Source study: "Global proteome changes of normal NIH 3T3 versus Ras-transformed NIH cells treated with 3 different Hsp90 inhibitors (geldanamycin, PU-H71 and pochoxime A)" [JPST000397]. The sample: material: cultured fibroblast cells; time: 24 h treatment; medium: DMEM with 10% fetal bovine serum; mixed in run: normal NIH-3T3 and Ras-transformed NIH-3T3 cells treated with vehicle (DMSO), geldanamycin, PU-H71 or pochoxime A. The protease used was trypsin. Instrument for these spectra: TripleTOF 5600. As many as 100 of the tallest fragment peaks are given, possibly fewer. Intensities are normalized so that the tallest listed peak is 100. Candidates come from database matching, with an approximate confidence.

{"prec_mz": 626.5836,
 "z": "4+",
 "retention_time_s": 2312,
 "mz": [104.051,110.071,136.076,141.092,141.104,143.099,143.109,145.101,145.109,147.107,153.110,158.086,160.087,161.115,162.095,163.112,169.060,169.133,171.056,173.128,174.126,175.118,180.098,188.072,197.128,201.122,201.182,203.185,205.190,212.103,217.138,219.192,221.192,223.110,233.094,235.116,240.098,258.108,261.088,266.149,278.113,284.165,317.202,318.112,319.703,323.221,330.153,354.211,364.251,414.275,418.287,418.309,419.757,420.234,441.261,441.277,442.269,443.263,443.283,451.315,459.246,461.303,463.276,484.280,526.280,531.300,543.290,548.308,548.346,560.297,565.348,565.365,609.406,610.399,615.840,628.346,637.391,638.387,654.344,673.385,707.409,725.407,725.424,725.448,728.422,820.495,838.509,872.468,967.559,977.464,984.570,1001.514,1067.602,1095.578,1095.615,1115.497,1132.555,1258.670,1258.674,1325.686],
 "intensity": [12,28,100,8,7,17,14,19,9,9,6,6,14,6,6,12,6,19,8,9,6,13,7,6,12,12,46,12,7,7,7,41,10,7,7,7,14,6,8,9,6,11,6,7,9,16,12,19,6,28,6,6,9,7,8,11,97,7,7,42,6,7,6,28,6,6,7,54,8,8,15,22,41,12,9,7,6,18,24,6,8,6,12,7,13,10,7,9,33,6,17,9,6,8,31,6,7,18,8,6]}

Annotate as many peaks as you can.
{"104.05": "imm(M)", "110.07": "imm(H)", "136.08": "imm(Y)", "169.13": "internal-PV-CO", "173.13": "internal-SL-CO", "197.13": "internal-PV", "201.12": "internal-SL", "233.09": "internal-ME-CO", "240.10": "internal-EQ-H2O", "258.11": "internal-EQ", "261.09": "internal-ME", "278.11": "internal-YN", "318.11": "internal-MEG", "319.70": "b3++", "354.21": "b4-H2O++", "414.28": "a1+", "419.76": "b5++", "442.27": "b1+", "451.32": "y1+", "484.28": "b6++", "548.31": "b7++", "565.37": "y2+", "610.40": "a3+", "638.39": "b3+", "654.34": "internal-PVSLEQ", "707.41": "b4-H2O+", "725.42": "b4+", "728.42": "y3+", "820.50": "b5-H2O+", "838.51": "b5+", "872.47": "y5+", "967.56": "b6+", "1001.51": "y6+", "1095.62": "b7+", "1132.56": "y7+", "1258.67": "b8+"}

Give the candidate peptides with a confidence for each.
(+304.21)-HPVSLEQYLMEGSYNK(+304.21) (0.99)

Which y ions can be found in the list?
y1, y2, y3, y5, y6 and y7.

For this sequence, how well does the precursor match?
Theory gives m/z 626.5832; the error is then +0.6 ppm.

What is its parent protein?
26S proteasome non-ATPase regulatory subunit 8 (Psmd8, Q9CX56), residues 231 to 246.

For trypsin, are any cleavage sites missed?
None present.